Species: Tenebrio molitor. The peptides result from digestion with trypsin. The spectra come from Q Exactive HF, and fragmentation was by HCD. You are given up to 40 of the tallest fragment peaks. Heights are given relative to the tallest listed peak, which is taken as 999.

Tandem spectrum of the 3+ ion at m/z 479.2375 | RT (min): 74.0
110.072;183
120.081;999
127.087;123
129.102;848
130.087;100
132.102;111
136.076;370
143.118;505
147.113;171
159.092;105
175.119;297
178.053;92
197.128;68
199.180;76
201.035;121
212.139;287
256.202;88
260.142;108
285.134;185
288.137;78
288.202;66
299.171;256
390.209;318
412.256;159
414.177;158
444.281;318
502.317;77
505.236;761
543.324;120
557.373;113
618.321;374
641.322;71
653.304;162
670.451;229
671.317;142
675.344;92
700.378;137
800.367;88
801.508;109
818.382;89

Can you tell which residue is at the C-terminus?
Arginine, R.

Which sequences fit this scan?
FHELGSFLDNTR
Certainty: 0.99

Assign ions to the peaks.
imm H 110.072
imm F 120.081
y1 175.119
b2 285.134
y3 390.209
b3 414.177
y4 505.236
y5 618.321
b6-H2O 653.304
b6 671.317
b7-H2O 800.367
b7 818.382

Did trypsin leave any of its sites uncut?
No missed cleavages.

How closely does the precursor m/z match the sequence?
theoretical_mz=479.2370; error=+1.0 ppm.